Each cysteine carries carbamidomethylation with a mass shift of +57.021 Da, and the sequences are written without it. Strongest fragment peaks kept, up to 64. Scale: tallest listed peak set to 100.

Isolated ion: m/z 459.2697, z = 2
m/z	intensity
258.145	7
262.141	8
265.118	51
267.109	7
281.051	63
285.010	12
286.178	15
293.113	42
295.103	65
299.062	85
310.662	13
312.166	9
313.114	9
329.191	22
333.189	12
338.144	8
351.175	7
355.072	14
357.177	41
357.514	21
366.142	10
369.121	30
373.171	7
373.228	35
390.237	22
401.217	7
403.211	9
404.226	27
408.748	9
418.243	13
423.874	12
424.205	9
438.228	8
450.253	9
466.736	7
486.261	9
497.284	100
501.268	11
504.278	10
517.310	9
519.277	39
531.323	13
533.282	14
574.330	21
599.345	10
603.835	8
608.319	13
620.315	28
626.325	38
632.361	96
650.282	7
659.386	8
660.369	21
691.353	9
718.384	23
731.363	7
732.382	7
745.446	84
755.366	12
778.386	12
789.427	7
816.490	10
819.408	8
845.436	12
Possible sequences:
1. TAIIEKDK: confident
Monoisotopic mass: 916.5229 Da; Explained intensity: 25%; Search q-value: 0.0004; Order not shown by the fragments: D7-K8
Explained peaks:
262.141  y2
286.178  b3
373.171  internal-EKD
373.228  y6(2+)
390.237  y3
408.748  y7(2+)
486.261  internal-IEKD
501.268  y4-H2O
519.277  y4
632.361  y5
745.446  y6
816.490  y7
Probably mixed in: EAGSGLATGR [z=2] - y3 333.189, y4 404.226, y5 517.310, y6 574.330, y8 718.384, y9 789.427

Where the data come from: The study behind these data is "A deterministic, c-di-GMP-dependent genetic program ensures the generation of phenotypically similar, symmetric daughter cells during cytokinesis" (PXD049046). Species: Myxococcus xanthus. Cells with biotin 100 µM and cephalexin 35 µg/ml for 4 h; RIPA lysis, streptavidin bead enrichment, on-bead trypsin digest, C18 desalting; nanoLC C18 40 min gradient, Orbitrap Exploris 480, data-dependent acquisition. Enzyme: trypsin. The spectra come from Orbitrap Exploris 480, and fragmentation was by HCD.